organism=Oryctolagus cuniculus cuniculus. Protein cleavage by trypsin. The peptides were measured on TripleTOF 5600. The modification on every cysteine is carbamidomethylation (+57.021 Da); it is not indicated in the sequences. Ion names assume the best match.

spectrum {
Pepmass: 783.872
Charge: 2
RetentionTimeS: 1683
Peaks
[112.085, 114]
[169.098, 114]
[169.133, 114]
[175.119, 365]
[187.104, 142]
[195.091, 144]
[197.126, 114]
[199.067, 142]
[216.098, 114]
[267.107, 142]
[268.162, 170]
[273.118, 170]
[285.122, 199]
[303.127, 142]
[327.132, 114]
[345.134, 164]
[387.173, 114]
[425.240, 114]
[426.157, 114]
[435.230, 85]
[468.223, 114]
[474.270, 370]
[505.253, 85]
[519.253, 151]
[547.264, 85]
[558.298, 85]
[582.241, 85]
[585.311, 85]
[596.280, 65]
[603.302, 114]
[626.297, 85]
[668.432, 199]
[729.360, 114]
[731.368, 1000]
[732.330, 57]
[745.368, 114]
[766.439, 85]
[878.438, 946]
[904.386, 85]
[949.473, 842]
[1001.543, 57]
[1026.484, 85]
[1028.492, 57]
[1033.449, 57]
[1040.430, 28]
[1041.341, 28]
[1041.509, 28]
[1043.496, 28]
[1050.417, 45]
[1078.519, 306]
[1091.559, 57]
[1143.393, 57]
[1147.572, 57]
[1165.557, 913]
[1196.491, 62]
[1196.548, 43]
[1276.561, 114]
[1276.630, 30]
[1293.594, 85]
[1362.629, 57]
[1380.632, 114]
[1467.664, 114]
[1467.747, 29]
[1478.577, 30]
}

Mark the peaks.
y1+ +R (175.119) | y4+ +ALD (474.270) | y5+ +E (603.302) | y7+ +GA (731.368) | y8+ +F (878.438) | y9+ +A (949.473) | y10+ +E (1078.519) | y11+ +S (1165.557) | y12+ +Q (1293.594) | y13+ +S (1380.632) | y14+ +S (1467.664) | y2-NH3+ (273.118) | y5-H2O+ (585.311) | y12-NH3+ (1276.561) | y13-H2O+ (1362.629) | b2-H2O+ (169.098) | internal-SQ (216.098) | internal-SSQ (303.127)

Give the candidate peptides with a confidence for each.
  VSSQSEAFGAEALDR [99%]